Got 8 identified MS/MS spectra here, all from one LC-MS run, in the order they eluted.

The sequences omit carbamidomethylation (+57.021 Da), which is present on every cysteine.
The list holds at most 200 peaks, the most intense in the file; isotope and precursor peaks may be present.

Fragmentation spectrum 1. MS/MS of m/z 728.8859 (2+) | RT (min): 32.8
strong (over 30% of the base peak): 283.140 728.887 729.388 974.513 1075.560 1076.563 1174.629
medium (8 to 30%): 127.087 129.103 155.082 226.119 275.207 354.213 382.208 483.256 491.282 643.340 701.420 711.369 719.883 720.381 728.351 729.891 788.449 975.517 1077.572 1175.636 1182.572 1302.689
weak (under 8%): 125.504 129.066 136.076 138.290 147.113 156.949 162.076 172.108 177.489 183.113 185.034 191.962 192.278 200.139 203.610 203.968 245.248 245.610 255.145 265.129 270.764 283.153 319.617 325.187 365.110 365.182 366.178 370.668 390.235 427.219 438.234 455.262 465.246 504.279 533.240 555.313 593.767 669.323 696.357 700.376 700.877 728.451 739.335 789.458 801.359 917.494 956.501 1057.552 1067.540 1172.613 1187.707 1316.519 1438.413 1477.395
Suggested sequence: GPQVTGESPITDKK 99%
Calculated monoisotopic mass: 1455.7569 Da | Backbone bonds with an ion: 12 of 13
Interpreted peaks: {"147.113": "y1", "275.207": "y2", "390.235": "y3", "491.282": "y4", "701.420": "y6", "788.449": "y7", "917.494": "y8", "974.513": "y9", "1075.560": "y10", "1174.629": "y11", "1302.689": "y12", "700.376": "y13 2+", "155.082": "b2", "283.140": "b3", "382.208": "b4", "483.256": "b5", "669.323": "b7", "1067.540": "b11", "1182.572": "b12", "129.103": "y1-H2O", "956.501": "y9-H2O", "1057.552": "y10-H2O", "643.340": "y12-NH3 2+", "265.129": "b3-H2O", "365.182": "b4-NH3", "465.246": "b5-H2O", "127.087": "a2", "255.145": "a3", "354.213": "a4", "455.262": "a5", "719.883": "prec-H2O 2+", "728.887": "prec 2+", "226.119": "int. PQ", "325.187": "int. PQV", "427.219": "int. ESPI", "555.313": "int. PITDK", "700.877": "y13 2+ isotope", "720.381": "prec-H2O 2+ isotope", "729.388": "prec 2+ isotope", "729.891": "prec 2+ 2nd isotope", "789.458": "y7 isotope", "975.517": "y9 isotope", "1076.563": "y10 isotope", "1077.572": "y10 2nd isotope", "1175.636": "y11 isotope"}

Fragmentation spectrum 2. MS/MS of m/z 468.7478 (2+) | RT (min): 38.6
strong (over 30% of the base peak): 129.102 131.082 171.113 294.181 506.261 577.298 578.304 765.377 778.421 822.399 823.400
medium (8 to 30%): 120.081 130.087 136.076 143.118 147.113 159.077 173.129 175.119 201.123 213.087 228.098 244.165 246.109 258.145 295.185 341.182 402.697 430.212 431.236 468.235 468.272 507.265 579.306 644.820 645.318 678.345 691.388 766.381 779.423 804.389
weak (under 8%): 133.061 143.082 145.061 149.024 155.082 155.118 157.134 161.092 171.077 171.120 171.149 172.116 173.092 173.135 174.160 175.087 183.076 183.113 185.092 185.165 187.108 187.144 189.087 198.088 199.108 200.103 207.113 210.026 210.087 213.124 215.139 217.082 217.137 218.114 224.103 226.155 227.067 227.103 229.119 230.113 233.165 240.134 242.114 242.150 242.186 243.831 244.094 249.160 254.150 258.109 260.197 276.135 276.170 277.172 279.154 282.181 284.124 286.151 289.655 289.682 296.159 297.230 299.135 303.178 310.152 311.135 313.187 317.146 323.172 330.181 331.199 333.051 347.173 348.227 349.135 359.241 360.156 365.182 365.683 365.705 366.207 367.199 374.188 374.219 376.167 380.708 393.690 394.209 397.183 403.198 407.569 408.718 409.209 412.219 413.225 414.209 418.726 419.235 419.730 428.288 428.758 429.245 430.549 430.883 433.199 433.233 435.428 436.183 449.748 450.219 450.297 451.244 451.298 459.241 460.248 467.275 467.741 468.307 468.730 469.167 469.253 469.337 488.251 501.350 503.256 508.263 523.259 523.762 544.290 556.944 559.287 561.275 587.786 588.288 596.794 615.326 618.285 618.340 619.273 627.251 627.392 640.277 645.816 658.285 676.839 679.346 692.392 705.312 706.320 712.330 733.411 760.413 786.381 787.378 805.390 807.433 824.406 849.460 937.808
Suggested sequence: SASLFQQR 98%
Calculated monoisotopic mass: 935.4825 Da | Backbone bonds with an ion: 7 of 7 | Source protein: Large ribosomal subunit protein eL24 (RPL24A, Q5A6A1) | Location: 36-43 | Species: Candida albicans
Interpreted peaks: {"175.119": "y1", "303.178": "y2", "431.236": "y3", "578.304": "y4", "289.655": "y4 2+", "691.388": "y5", "778.421": "y6", "849.460": "y7", "159.077": "b2", "246.109": "b3", "506.261": "b5", "286.151": "y2-NH3", "413.225": "y3-H2O", "414.209": "y3-NH3", "561.275": "y4-NH3", "760.413": "y6-H2O", "380.708": "y6-H2O 2+", "228.098": "b3-H2O", "341.182": "b4-H2O", "488.251": "b5-H2O", "131.082": "a2", "218.114": "a3", "120.081": "imm. F", "507.265": "b5 isotope", "579.306": "y4 isotope", "692.392": "y5 isotope", "779.423": "y6 isotope"}
Another precursor seems to contribute: LGSTAPDFK, charge 2, m/z 468.25; its peaks: y1 147.113, b2 171.113, b3 258.145, y2 294.181, y3 409.209, y5 577.298, y6 678.345, y7 765.377, y8 822.399

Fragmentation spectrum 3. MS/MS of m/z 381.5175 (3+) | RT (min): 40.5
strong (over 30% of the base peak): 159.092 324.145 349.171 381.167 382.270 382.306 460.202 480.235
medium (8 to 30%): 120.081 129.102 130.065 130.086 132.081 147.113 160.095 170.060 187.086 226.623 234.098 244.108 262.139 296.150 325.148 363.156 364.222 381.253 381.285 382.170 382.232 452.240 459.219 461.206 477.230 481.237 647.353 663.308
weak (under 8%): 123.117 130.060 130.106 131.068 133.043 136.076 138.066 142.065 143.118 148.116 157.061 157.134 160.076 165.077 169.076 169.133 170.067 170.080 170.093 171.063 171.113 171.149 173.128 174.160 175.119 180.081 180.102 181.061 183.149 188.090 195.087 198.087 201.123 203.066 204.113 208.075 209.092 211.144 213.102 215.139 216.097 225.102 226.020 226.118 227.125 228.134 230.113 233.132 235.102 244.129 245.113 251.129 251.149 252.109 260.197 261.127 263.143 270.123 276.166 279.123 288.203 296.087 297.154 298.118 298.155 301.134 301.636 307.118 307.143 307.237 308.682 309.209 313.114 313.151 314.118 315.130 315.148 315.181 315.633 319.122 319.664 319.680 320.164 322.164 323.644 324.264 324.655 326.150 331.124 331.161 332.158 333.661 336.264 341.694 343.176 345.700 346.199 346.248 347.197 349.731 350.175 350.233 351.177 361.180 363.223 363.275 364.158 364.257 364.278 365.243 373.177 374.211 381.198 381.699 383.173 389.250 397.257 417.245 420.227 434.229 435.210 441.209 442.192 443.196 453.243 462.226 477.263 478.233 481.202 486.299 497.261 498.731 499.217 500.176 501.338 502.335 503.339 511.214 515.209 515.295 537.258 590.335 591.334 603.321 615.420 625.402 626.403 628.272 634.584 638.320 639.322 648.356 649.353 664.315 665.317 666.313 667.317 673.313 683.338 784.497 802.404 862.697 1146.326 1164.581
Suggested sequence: HWGVWQSDK 99%
Calculated monoisotopic mass: 1141.5305 Da | Backbone bonds with an ion: 6 of 8 | Source protein: Glucan 1,3-beta-glucosidase BGL2 (BGL2, Q5AMT2) | Location: 289-297 | Species: Candida albicans
Interpreted peaks: {"147.113": "y1", "262.139": "y2", "349.171": "y3", "477.230": "y4", "663.308": "y5", "332.158": "y5 2+", "324.145": "b2", "480.235": "b4", "666.313": "b5", "333.661": "b5 2+", "441.209": "b7 2+", "129.102": "y1-H2O", "130.086": "y1-NH3", "244.129": "y2-H2O", "331.161": "y3-H2O", "459.219": "y4-H2O", "460.202": "y4-NH3", "230.113": "y4-H2O 2+", "323.644": "y5-NH3 2+", "373.177": "y6-NH3 2+", "363.156": "b3-H2O", "462.226": "b4-H2O", "324.655": "b5-H2O 2+", "296.150": "a2", "452.240": "a4", "638.320": "a5", "198.087": "int. QS-H2O", "203.066": "int. SD", "216.097": "int. QS", "244.108": "int. WG", "313.114": "int. QSD-H2O", "315.148": "int. WQ", "331.124": "int. QSD", "343.176": "int. WGV", "159.092": "imm. W", "148.116": "y1 isotope", "160.095": "imm. W isotope", "245.113": "int. WG isotope", "263.143": "y2 isotope", "297.154": "a2 isotope", "314.118": "int. QSD-H2O isotope", "325.148": "b2 isotope", "326.150": "b2 2nd isotope", "350.175": "y3 isotope", "351.177": "y3 2nd isotope", "364.158": "b3-H2O isotope", "453.243": "a4 isotope", "461.206": "y4-NH3 isotope", "478.233": "y4 isotope", "481.237": "b4 isotope", "639.322": "a5 isotope", "664.315": "y5 isotope", "665.317": "y5 2nd isotope", "667.317": "b5 isotope"}

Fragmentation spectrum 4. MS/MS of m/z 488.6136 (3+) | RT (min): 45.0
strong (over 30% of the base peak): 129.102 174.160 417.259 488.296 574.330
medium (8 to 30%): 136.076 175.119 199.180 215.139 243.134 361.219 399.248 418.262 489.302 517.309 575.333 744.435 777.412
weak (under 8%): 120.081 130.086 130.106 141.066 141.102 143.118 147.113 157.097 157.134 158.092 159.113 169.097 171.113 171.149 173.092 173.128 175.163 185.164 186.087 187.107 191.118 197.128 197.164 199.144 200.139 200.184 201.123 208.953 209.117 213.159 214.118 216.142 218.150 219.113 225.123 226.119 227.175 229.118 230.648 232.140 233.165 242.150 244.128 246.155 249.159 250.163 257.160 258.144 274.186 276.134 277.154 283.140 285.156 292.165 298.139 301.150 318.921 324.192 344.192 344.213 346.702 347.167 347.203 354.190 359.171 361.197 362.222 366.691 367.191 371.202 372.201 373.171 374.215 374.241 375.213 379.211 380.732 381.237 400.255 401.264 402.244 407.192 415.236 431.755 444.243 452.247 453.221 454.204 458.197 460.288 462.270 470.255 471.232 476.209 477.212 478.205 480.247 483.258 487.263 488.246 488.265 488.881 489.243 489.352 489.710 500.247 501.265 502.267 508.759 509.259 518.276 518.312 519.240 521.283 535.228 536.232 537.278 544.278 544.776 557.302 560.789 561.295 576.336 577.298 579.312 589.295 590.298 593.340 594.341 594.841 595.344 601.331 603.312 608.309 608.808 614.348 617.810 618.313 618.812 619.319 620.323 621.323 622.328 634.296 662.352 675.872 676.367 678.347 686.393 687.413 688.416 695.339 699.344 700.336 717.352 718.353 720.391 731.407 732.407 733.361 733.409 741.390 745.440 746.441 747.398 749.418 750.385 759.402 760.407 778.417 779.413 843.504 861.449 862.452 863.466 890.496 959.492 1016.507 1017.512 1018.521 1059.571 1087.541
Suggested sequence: LYKDTVGIGGVSVR 99%
Calculated monoisotopic mass: 1462.8144 Da | Backbone bonds with an ion: 12 of 13 | Source protein: Secreted aspartic protease 5 (SAP5, P43094) | Location: 170-183 | Species: Candida albicans
Interpreted peaks: {"175.119": "y1", "274.186": "y2", "361.219": "y3", "460.288": "y4", "230.648": "y4 2+", "517.309": "y5", "574.330": "y6", "687.413": "y7", "344.213": "y7 2+", "744.435": "y8", "843.504": "y9", "1059.571": "y11", "594.341": "y12 2+", "675.872": "y13 2+", "277.154": "b2", "621.323": "b5", "720.391": "b6", "777.412": "b7", "890.496": "b8", "158.092": "y1-NH3", "257.160": "y2-NH3", "344.192": "y3-NH3", "557.302": "y6-NH3", "521.283": "y11-H2O 2+", "603.312": "b5-H2O", "759.402": "b7-H2O", "249.159": "a2", "749.418": "a7", "214.118": "int. GGV", "226.119": "int. GVS-H2O", "244.128": "int. GVS", "258.144": "int. TVG", "285.156": "int. GIGG", "301.150": "int. GGVS", "373.171": "int. DTVG", "407.192": "int. YKD", "444.243": "int. KDTV", "136.076": "imm. Y", "250.163": "a2 isotope", "362.222": "y3 isotope", "518.312": "y5 isotope", "575.333": "y6 isotope", "576.336": "y6 2nd isotope", "594.841": "y12 2+ isotope", "595.344": "y12 2+ 2nd isotope", "688.416": "y7 isotope", "745.440": "y8 isotope", "746.441": "y8 2nd isotope", "760.407": "b7-H2O isotope", "778.417": "b7 isotope"}

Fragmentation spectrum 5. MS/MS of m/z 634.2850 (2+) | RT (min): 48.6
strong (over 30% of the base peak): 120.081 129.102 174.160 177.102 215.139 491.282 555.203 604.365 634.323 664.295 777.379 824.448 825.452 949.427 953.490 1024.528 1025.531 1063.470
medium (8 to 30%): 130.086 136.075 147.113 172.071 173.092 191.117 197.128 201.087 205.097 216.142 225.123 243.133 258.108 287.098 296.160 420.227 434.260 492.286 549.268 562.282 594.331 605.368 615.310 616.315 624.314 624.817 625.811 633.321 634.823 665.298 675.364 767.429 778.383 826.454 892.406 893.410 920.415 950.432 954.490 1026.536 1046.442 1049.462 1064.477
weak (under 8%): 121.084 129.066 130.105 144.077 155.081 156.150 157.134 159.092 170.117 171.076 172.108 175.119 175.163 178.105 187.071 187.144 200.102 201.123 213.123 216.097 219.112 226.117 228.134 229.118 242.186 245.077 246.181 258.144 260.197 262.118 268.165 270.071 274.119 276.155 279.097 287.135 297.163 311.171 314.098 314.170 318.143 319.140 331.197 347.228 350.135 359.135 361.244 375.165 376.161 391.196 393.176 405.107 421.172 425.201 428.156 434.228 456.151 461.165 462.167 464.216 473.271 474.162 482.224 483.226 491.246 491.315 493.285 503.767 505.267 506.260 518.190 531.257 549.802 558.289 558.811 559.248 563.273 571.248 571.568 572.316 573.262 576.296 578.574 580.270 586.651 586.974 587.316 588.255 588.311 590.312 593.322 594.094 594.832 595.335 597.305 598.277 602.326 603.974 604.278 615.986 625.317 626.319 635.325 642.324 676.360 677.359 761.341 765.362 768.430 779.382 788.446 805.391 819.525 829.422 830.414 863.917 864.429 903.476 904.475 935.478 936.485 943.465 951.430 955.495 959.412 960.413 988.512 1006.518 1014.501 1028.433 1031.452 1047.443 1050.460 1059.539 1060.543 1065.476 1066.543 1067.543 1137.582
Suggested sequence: GFNGDIDECLK 99%
Calculated monoisotopic mass: 1266.5551 Da | Backbone bonds with an ion: 9 of 10
Interpreted peaks: {"147.113": "y1", "260.197": "y2", "420.227": "y3", "549.268": "y4", "664.295": "y5", "777.379": "y6", "892.406": "y7", "949.427": "y8", "1063.470": "y9", "205.097": "b2", "319.140": "b3", "376.161": "b4", "129.102": "y1-H2O", "130.086": "y1-NH3", "242.186": "y2-H2O", "531.257": "y4-H2O", "1046.442": "y9-NH3", "359.135": "b4-NH3", "474.162": "b5-NH3", "177.102": "a2", "287.098": "int. NGD", "405.107": "int. DEC", "518.190": "int. IDEC", "120.081": "imm. F", "121.084": "imm. F isotope", "130.105": "y1-H2O isotope", "178.105": "a2 isotope", "665.298": "y5 isotope", "778.383": "y6 isotope", "779.382": "y6 2nd isotope", "893.410": "y7 isotope", "950.432": "y8 isotope", "951.430": "y8 2nd isotope", "1047.443": "y9-NH3 isotope", "1064.477": "y9 isotope", "1065.476": "y9 2nd isotope"}

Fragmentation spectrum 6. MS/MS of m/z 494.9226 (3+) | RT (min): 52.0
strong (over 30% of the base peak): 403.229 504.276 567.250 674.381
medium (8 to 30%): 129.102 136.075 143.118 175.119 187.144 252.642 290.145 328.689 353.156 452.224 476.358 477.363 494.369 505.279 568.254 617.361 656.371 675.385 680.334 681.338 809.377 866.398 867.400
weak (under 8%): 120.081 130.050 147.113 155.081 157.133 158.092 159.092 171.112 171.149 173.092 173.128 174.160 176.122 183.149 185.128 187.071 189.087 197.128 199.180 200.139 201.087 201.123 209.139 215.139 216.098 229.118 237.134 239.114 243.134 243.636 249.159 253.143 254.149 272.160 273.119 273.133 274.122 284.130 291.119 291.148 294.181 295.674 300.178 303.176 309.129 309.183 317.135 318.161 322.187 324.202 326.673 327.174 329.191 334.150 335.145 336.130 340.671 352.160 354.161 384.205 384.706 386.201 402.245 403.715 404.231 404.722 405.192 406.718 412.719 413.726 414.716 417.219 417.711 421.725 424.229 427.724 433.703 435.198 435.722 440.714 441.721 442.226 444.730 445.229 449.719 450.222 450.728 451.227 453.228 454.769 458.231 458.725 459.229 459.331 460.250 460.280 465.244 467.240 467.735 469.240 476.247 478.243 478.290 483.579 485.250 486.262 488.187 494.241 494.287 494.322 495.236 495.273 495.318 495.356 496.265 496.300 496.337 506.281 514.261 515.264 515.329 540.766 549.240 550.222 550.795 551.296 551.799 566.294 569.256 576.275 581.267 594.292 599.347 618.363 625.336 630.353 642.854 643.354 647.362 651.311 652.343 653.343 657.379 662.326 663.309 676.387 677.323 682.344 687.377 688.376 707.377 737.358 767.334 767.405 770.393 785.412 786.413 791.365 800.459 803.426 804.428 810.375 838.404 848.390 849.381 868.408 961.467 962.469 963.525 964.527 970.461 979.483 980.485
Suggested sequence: NTHVDLEGLTLDR 99%
Calculated monoisotopic mass: 1481.7474 Da | Backbone bonds with an ion: 11 of 12 | Source protein: Argininosuccinate synthase (ARG1, A0A1D8PRR5) | Location: 291-303 | Species: Candida albicans
Interpreted peaks: {"175.119": "y1", "290.145": "y2", "403.229": "y3", "504.276": "y4", "252.642": "y4 2+", "617.361": "y5", "309.183": "y5 2+", "674.381": "y6", "803.426": "y7", "216.098": "b2", "353.156": "b3", "452.224": "b4", "567.250": "b5", "284.130": "b5 2+", "680.334": "b6", "340.671": "b6 2+", "809.377": "b7", "405.192": "b7 2+", "866.398": "b8", "433.703": "b8 2+", "979.483": "b9", "540.766": "b10 2+", "158.092": "y1-NH3", "273.119": "y2-NH3", "386.201": "y3-NH3", "486.262": "y4-H2O", "599.347": "y5-H2O", "300.178": "y5-H2O 2+", "656.371": "y6-H2O", "328.689": "y6-H2O 2+", "785.412": "y7-H2O", "335.145": "b3-H2O", "336.130": "b3-NH3", "435.198": "b4-NH3", "549.240": "b5-H2O", "550.222": "b5-NH3", "662.326": "b6-H2O", "663.309": "b6-NH3", "791.365": "b7-H2O", "848.390": "b8-H2O", "961.467": "b9-H2O", "424.229": "a4", "652.343": "a6", "838.404": "a8", "143.118": "int. GL-CO", "171.112": "int. GL", "187.071": "int. EG", "187.144": "int. LT-CO", "197.128": "int. LT-H2O", "201.123": "int. DL-CO", "209.139": "int. HV-CO", "215.139": "int. LT", "229.118": "int. DL", "237.134": "int. HV", "239.114": "int. TH", "243.134": "int. LE", "254.149": "int. GLT-H2O", "272.160": "int. GLT", "352.160": "int. HVD", "465.244": "int. HVDL", "176.122": "y1 isotope", "253.143": "y4 2+ isotope", "274.122": "y2-NH3 isotope", "291.148": "y2 isotope", "329.191": "y6-H2O 2+ isotope", "354.161": "b3 isotope", "404.231": "y3 isotope", "453.228": "b4 isotope", "505.279": "y4 isotope", "506.281": "y4 2nd isotope", "568.254": "b5 isotope", "569.256": "b5 2nd isotope", "618.363": "y5 isotope", "653.343": "a6 isotope", "657.379": "y6-H2O isotope", "675.385": "y6 isotope", "676.387": "y6 2nd isotope", "681.338": "b6 isotope", "682.344": "b6 2nd isotope", "786.413": "y7-H2O isotope", "804.428": "y7 isotope", "810.375": "b7 isotope", "867.400": "b8 isotope", "868.408": "b8 2nd isotope", "962.469": "b9-H2O isotope", "980.485": "b9 isotope"}

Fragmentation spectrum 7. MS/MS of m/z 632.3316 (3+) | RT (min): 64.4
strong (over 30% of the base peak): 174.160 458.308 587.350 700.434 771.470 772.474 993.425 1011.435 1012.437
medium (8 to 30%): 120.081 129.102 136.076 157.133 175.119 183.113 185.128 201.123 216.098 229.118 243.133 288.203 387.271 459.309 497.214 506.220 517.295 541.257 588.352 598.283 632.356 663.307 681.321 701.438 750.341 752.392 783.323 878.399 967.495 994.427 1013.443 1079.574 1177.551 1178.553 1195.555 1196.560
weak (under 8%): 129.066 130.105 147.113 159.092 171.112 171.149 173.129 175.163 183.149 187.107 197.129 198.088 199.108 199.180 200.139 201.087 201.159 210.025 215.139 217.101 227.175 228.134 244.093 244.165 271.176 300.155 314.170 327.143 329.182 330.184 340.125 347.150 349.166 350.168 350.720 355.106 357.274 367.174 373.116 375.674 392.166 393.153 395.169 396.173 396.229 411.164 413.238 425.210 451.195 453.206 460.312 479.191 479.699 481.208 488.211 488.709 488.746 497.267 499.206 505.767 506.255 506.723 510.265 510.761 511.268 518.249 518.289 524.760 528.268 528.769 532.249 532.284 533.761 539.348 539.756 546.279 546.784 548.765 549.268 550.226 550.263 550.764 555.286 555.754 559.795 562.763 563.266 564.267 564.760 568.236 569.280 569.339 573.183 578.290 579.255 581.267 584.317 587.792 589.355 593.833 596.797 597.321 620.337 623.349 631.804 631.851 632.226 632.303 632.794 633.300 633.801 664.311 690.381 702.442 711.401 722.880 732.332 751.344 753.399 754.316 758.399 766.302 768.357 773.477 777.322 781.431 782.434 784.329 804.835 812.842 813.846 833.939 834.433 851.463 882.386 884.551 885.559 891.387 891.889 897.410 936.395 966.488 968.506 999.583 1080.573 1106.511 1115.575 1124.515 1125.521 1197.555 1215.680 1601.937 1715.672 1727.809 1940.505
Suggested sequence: EVSDHLSQDIALEAVLR 99%
Calculated monoisotopic mass: 1893.9796 Da | Backbone bonds with an ion: 13 of 16 | Source protein: Protein transport protein SEC24 (SEC24, Q5AQ76) | Location: 537-553 | Species: Candida albicans
Interpreted peaks: {"175.119": "y1", "288.203": "y2", "387.271": "y3", "458.308": "y4", "587.350": "y5", "700.434": "y6", "350.720": "y6 2+", "771.470": "y7", "884.551": "y8", "999.583": "y9", "833.939": "y15 2+", "229.118": "b2", "568.236": "b5", "681.321": "b6", "768.357": "b7", "1011.435": "b9", "506.220": "b9 2+", "1124.515": "b10", "562.763": "b10 2+", "1195.555": "b11", "598.283": "b11 2+", "271.176": "y2-NH3", "569.339": "y5-H2O", "550.226": "b5-H2O", "663.307": "b6-H2O", "750.341": "b7-H2O", "375.674": "b7-H2O 2+", "878.399": "b8-H2O", "993.425": "b9-H2O", "497.214": "b9-H2O 2+", "1106.511": "b10-H2O", "1177.551": "b11-H2O", "201.123": "a2", "157.133": "int. IA-CO", "171.112": "int. AV", "185.128": "int. IA", "187.107": "int. VS", "198.088": "int. SQ-H2O", "201.087": "int. EA", "215.139": "int. LE-CO", "216.098": "int. SQ", "243.133": "int. LE", "244.093": "int. QD", "300.155": "int. DIA", "314.170": "int. ALE", "329.182": "int. LSQ", "340.125": "int. SDH", "413.238": "int. DIAL", "453.206": "int. SDHL", "217.101": "int. SQ isotope", "330.184": "int. LSQ isotope", "459.309": "y4 isotope", "460.312": "y4 2nd isotope", "506.723": "b9 2+ isotope", "563.266": "b10 2+ isotope", "588.352": "y5 isotope", "589.355": "y5 2nd isotope", "664.311": "b6-H2O isotope", "701.438": "y6 isotope", "702.442": "y6 2nd isotope", "751.344": "b7-H2O isotope", "772.474": "y7 isotope", "773.477": "y7 2nd isotope", "834.433": "y15 2+ isotope", "885.559": "y8 isotope", "994.427": "b9-H2O isotope", "1012.437": "b9 isotope", "1013.443": "b9 2nd isotope", "1125.521": "b10 isotope", "1178.553": "b11-H2O isotope", "1196.560": "b11 isotope", "1197.555": "b11 2nd isotope"}

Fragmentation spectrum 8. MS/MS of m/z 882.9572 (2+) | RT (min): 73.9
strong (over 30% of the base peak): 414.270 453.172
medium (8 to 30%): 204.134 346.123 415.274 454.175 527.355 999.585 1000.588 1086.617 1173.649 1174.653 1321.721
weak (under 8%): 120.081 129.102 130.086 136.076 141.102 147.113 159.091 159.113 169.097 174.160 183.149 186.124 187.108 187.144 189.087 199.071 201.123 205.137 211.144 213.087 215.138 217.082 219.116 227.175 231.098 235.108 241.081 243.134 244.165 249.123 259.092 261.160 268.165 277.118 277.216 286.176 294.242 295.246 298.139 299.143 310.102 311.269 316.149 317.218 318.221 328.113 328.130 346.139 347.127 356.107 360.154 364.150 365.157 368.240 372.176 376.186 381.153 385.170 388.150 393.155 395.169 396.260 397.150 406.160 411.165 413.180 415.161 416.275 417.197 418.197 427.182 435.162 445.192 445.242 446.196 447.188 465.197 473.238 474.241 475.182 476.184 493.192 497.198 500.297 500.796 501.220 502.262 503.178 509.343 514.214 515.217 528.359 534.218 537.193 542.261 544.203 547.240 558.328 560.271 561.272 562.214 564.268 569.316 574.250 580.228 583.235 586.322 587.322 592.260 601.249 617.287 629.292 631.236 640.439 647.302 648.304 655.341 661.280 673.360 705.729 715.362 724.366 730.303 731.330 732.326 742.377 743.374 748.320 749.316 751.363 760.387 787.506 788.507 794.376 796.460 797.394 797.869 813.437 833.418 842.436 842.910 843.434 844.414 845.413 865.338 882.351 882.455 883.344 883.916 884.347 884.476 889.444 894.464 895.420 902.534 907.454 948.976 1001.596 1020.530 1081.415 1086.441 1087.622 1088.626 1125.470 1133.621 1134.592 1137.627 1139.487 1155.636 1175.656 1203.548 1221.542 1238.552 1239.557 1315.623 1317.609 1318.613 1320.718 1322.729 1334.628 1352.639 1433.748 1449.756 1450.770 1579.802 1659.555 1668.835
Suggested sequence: VSEEFSSPDFILPIGK 99%
Calculated monoisotopic mass: 1763.8982 Da | Backbone bonds with an ion: 15 of 15 | Source protein: Pyruvate dehydrogenase E1 component subunit beta (PDB1, Q5A5V6) | Location: 231-246 | Species: Candida albicans
Interpreted peaks: {"147.113": "y1", "204.134": "y2", "317.218": "y3", "414.270": "y4", "527.355": "y5", "640.439": "y6", "787.506": "y7", "902.534": "y8", "999.585": "y9", "500.297": "y9 2+", "1086.617": "y10", "1173.649": "y11", "1320.718": "y12", "1449.756": "y13", "833.418": "y15 2+", "187.108": "b2", "316.149": "b3", "445.192": "b4", "592.260": "b5", "1125.470": "b10", "1238.552": "b11", "129.102": "y1-H2O", "130.086": "y1-NH3", "186.124": "y2-H2O", "396.260": "y4-H2O", "1155.636": "y11-H2O", "169.097": "b2-H2O", "298.139": "b3-H2O", "427.182": "b4-H2O", "574.250": "b5-H2O", "661.280": "b6-H2O", "748.320": "b7-H2O", "159.113": "a2", "417.197": "a4", "564.268": "a5", "183.149": "int. LP-CO", "189.087": "int. SE-CO", "199.071": "int. SE-H2O", "211.144": "int. LP", "213.087": "int. PD", "217.082": "int. SE", "227.175": "int. IL", "231.098": "int. EE-CO", "235.108": "int. FS", "241.081": "int. EE-H2O", "249.123": "int. EF-CO", "259.092": "int. EE", "261.160": "int. FI", "268.165": "int. PIG", "277.118": "int. EF", "328.113": "int. SEE-H2O", "346.123": "int. SEE", "346.139": "int. EFS-H2O", "360.154": "int. PDF", "364.150": "int. EFS", "376.186": "int. DFI", "388.150": "int. EEF-H2O", "406.160": "int. EEF", "447.188": "int. SPDF", "473.238": "int. PDFI", "493.192": "int. SEEF", "586.322": "int. PDFIL", "120.081": "imm. F", "205.137": "y2 isotope", "299.143": "b3-H2O isotope", "318.221": "y3 isotope", "347.127": "int. SEE isotope", "415.274": "y4 isotope", "416.275": "y4 2nd isotope", "418.197": "a4 isotope", "446.196": "b4 isotope", "474.241": "int. PDFI isotope", "500.796": "y9 2+ isotope", "528.359": "y5 isotope", "587.322": "int. PDFIL isotope", "788.507": "y7 isotope", "1000.588": "y9 isotope", "1001.596": "y9 2nd isotope", "1087.622": "y10 isotope", "1088.626": "y10 2nd isotope", "1174.653": "y11 isotope", "1175.656": "y11 2nd isotope", "1239.557": "b11 isotope", "1321.721": "y12 isotope", "1322.729": "y12 2nd isotope", "1450.770": "y13 isotope"}

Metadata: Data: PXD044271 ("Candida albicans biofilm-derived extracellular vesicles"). The biological material was derived from Candida albicans. Proteomic identification of proteins carried by extracellular vesicles isolated from 48-h biofilms of Candida albicans, used to study the vesicles' roles in caspofungin tolerance, biofilm detachment and proteolytic activity. The deposited run covers vesicles from strain SC5314. Recorded for this sample: strain: SC5314; material: biofilm-derived extracellular vesicles; medium: RPMI 1640 with HEPES; time: 48 h biofilm growth. Protein cleavage by trypsin. Spectra were acquired on Q Exactive HF.